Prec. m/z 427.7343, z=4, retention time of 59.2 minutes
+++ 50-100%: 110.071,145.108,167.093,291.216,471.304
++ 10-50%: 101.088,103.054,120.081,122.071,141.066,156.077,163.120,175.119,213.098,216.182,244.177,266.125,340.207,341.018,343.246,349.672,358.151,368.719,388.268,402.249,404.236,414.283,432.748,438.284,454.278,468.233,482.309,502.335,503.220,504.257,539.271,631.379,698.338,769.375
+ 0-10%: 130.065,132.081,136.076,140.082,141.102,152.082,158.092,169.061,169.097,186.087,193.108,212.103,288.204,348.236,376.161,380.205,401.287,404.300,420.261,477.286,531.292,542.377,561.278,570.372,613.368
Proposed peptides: {"(+144.10)-VVAGVANALAHK(+114.03)YH": "fairly confident"}
Modified residues: an iTRAQ 4-plex tag on the N-terminus and glutarylation on K12
Elemental formula: C75[13C]3H122N21[15N]O21
Precursor error: -8.5 ppm
Bond coverage: 6 of 13
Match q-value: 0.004
Precursor neutral mass: 1706.908 Da
Peak identities: 110.071 -> immonium H; 136.076 -> immonium Y; 145.108 -> intact tag; 156.077 -> y1; 216.182 -> a1; 244.177 -> b1; 343.246 -> b2; 414.283 -> b3; 471.304 -> b4; 542.377 -> a5; 570.372 -> b5

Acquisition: Sample origin: Homo sapiens. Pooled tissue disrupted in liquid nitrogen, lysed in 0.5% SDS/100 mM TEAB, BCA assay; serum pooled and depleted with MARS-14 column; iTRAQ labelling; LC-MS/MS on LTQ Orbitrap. Conditions of this sample: material: brain vessel tissue; groups in itraq mix: control and three intracranial aneurysm subgroups (pooled). Protease used: trypsin. The peptide ions were fragmented by HCD; the mass spectrometer was LTQ Orbitrap.